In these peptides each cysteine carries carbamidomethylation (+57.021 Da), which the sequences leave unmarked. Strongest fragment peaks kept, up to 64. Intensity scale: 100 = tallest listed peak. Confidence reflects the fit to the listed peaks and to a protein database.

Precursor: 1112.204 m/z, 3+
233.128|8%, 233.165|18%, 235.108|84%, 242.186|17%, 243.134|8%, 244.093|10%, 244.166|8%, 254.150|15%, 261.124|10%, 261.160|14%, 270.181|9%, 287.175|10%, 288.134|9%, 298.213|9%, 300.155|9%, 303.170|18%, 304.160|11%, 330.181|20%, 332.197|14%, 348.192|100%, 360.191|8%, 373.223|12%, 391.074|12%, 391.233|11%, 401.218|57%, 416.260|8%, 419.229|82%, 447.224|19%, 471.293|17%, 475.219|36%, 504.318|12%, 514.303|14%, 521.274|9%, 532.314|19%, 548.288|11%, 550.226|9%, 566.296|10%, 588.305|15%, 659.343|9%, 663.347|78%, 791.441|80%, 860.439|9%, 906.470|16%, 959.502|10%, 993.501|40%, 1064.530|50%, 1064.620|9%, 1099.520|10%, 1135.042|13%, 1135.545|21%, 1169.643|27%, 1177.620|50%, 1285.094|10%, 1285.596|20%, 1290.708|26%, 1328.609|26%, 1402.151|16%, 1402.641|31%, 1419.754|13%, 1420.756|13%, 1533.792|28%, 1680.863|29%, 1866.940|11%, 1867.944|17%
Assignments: 304.160 y2 +ER | 566.296 y4 +YV | 663.347 y5 +P | 791.441 y6 +K | 906.470 y7 +D | 993.501 y8 +S | 1064.530 y9 +A | 1177.620 y10 +L | 1290.708 y11 +I | 1419.754 y12 +E | 1533.792 y13 +N | 1680.863 y14 +F | 1866.940 y15 +W | 1099.520 y18 2+ +SDE | 1135.042 y19 2+ +A | 1285.094 y22 2+ +GNE | 1328.609 y23 2+ +S | 1402.151 y24 2+ +F | 235.108 b2 +SF | 348.192 b3 +I | 419.229 b4 +A | 532.314 b5 +L | 548.288 y4-H2O | 330.181 b3-H2O | 401.218 b4-H2O | 514.303 b5-H2O | 391.233 a4 | 504.318 a5 | 233.128 PY-CO internal | 233.165 FI-CO internal | 243.134 EI internal | 244.093 NE internal | 261.124 PY internal | 261.160 FI internal | 298.213 IAL internal | 332.197 FIA internal | 360.191 PYV internal | 1135.545 y19 2+ isotope | 1285.596 y22 2+ isotope | 1402.641 y24 2+ isotope | 1420.756 y12 isotope | 1867.944 y15 isotope
Peptide call: SFIALFSGNEASDEWFNEILASDKPYVER
How sure: firm, 99%
Modifications: none
Chemical formula: C152H220N36O49
Monoisotopic mass: 3333.5830 Da
Bond coverage: 21 of 28
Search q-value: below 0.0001
Residues whose order the peaks leave open: S1-F2, G8-E10, S12-E14, Y26-V27, E28-R29

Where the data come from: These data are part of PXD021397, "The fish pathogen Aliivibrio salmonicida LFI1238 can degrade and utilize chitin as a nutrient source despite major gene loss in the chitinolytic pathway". organism=Aliivibrio salmonicida LFI1238. Conditions of this sample: strain: LFI1238; medium: minimal medium with 1% beta-chitin as sole carbon source; time: mid-exponential phase. The proteins underwent trypsin digestion. Spectra were acquired by HCD fragmentation; the instrument was Q Exactive.